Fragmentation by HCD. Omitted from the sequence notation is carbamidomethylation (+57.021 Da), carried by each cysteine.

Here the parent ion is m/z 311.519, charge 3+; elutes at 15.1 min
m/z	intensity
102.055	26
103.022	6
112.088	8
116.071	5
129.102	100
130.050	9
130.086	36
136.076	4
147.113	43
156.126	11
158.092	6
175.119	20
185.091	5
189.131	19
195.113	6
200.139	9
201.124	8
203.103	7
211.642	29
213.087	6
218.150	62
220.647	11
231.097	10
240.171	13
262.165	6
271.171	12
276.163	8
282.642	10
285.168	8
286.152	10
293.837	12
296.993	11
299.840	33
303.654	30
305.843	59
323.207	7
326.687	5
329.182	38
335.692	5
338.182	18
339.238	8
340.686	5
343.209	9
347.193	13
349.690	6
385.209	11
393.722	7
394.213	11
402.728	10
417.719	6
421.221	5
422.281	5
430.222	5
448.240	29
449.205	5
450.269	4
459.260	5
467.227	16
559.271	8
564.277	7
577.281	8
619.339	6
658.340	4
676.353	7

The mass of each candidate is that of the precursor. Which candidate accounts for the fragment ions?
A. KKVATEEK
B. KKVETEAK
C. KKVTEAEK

The answer is KKVETEAK, option B.

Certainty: 0.99
Peak labels: 102.055 [E immonium], 129.102 [b2(2+)], 130.086 [y1-17], 147.113 [y1], 200.139 [y2-18], 201.124 [y2-17], 203.103 [internal ET-28], 213.087 [internal ET-18], 218.150 [y2], 231.097 [internal ET], 240.171 [b2-17], 285.168 [b5-17(2+)], 305.843 [precursor-17(3+)], 329.182 [y3-18], 339.238 [b3-17], 347.193 [y3], 349.690 [b6-17(2+)], 385.209 [b7-17(2+)], 393.722 [b7(2+)], 394.213 [y7-17(2+)], 402.728 [y7(2+)], 448.240 [y4], 559.271 [y5-18], 577.281 [y5], 658.340 [y6-18], 676.353 [y6]